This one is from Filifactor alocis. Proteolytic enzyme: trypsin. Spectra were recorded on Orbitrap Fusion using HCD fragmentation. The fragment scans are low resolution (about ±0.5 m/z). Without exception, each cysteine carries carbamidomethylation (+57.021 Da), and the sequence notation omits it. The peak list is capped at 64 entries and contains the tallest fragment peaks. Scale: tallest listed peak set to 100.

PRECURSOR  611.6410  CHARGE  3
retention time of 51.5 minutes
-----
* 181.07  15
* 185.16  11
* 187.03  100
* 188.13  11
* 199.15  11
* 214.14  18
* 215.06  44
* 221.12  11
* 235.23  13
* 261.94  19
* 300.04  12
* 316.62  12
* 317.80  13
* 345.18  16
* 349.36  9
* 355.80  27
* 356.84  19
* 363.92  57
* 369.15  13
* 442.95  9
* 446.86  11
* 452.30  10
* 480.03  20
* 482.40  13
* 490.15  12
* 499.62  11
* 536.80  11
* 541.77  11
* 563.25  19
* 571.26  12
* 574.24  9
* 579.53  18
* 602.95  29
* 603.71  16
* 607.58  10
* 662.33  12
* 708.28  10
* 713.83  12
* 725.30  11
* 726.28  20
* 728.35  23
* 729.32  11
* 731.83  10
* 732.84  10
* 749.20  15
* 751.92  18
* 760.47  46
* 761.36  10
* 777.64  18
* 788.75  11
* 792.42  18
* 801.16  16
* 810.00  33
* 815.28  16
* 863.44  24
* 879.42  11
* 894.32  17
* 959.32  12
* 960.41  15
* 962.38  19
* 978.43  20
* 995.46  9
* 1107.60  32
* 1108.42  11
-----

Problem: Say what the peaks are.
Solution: y3+ 369.15; y3++ 185.16; y4+ 482.40; y6+ 726.28; y6++ 363.92; y13++ 760.47; y14++ 810.00; b2+ 215.06; b8+ 894.32; b10+ 1107.60; b11++ 602.95; y6-H2O+ 708.28; a2+ 187.03; b10+ M+1 1108.42

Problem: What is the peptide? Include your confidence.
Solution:
1. DVVNSLHEVNPM(ox)LGHR (confidence 0.99)

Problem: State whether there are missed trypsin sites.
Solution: Zero.

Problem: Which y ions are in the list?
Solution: y3, y4, y6, y13 and y14.

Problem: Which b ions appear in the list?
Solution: b2, b8, b10 and b11.

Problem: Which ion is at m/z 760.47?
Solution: mz=760.47; ion=y13++; description=the last 13 residues (NSLHEVNPMLGHR), charge 2+